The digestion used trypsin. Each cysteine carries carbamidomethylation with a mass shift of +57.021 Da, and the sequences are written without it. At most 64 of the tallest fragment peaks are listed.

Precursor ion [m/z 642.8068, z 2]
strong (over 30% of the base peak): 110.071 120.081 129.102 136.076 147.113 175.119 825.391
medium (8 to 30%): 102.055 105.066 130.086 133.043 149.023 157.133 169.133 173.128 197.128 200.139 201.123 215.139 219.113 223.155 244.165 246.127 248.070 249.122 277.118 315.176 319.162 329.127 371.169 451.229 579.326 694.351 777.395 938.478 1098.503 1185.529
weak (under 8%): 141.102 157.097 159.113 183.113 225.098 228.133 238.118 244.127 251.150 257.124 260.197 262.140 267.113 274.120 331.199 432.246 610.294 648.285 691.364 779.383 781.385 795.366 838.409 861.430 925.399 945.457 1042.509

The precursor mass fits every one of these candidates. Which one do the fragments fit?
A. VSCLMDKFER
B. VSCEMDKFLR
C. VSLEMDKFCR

Answer: A (VSCLMDKFER).

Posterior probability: 0.99
Peaks accounted for: {"120.081": "immonium F", "175.119": "y(1)", "825.391": "y(6)", "579.326": "y(4)", "102.055": "immonium E", "938.478": "y(7)", "694.351": "y(5)", "1098.503": "y(8)", "1185.529": "y(9)", "133.043": "immonium C(cam)", "451.229": "y(3)", "329.127": "b(3)-H2O", "159.113": "a(2)"}